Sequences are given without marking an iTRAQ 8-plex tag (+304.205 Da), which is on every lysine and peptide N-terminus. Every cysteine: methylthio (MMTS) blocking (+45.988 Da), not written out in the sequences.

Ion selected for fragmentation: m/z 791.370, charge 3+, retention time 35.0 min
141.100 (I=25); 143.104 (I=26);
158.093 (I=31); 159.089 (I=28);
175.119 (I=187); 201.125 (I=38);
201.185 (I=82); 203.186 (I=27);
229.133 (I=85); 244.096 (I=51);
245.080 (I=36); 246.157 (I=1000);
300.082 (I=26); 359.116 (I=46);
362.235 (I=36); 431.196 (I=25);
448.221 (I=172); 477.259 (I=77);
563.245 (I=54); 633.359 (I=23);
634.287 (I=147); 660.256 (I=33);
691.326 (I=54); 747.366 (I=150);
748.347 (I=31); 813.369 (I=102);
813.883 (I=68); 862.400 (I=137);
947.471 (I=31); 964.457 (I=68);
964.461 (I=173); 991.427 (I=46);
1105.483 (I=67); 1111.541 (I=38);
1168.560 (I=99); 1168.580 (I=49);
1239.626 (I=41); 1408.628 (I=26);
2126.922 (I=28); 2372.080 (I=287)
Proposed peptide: GDRSEDFGVNEDLADSDAR (99%)
Modified residues: only the fixed ones
Elemental formula: C89[13C]7H150N29[15N]O40
Bond coverage: 15 of 18
Source protein: Annexin A1 (ANXA1, P04083)
Location: 186-204
Organism: Homo sapiens
Observed mass: 2371.088 Da
Order not fixed by the main ion series: S4-D6, S16-D17
Fragment assignments: 158.09 = y1-NH3, 175.12 = y1, 229.13 = y2-NH3, 245.08 = internal ED, 246.16 = y2, 362.24 = b1, 431.20 = y4-NH3, 448.22 = y4, 477.26 = b2, 563.25 = y5, 633.36 = b3, 634.29 = y6, 691.33 = b10²⁺, 747.37 = y7, 813.37 = b12²⁺, 862.40 = y8, 964.46 = b6, 991.43 = y9, 1105.48 = y10, 1111.54 = b7, 1168.56 = b8, 1408.63 = y13, 2126.92 = b17

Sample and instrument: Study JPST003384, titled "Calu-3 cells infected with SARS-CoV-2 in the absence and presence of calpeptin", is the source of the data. The sample material stems from Homo sapiens. Recorded for this sample: strain: Calu-3; material: cells. Digestion enzyme: trypsin. Analysis was carried out on TripleTOF 5600.